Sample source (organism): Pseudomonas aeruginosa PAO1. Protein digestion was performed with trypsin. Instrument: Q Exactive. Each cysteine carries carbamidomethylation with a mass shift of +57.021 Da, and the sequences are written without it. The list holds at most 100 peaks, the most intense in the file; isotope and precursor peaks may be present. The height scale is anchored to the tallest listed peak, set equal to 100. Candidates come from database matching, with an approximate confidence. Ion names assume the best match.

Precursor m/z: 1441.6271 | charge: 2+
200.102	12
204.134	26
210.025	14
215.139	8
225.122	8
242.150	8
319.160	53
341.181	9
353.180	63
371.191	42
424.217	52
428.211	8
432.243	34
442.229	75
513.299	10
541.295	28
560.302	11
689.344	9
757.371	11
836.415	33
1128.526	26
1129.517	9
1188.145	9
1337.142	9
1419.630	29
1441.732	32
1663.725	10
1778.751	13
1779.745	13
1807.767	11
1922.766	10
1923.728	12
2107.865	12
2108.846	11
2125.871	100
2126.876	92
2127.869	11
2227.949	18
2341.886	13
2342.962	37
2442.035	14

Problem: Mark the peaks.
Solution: {"200.10": "int(QA)", "204.13": "y2", "215.14": "a2", "225.12": "b2-H2O", "242.15": "int(IQ)", "319.16": "y3", "353.18": "b3-H2O", "371.19": "b3", "424.22": "b4-H2O", "432.24": "y4", "442.23": "b4", "513.30": "a5", "541.30": "b5", "560.30": "y5", "689.34": "y6", "757.37": "b7", "836.42": "y7", "1128.53": "y9", "1419.63": "y12", "1663.73": "y14", "1778.75": "y15", "1779.75": "y15 13C", "2107.87": "y18-H2O", "2125.87": "y18", "2126.88": "y18 13C", "2127.87": "y18 13C2"}

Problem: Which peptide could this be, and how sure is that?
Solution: EIQAVDTPSYDEDSGFYEFEQLDGK, high

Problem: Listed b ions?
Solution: b3, b4, b5 and b7.

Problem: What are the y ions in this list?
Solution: y2, y3, y4, y5, y6, y7, y9, y12, y14, y15 and y18.

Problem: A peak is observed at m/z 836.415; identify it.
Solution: The ion y7 gives the peak at m/z 836.415; it corresponds to the last 7 residues (FEQLDGK), charge 1+.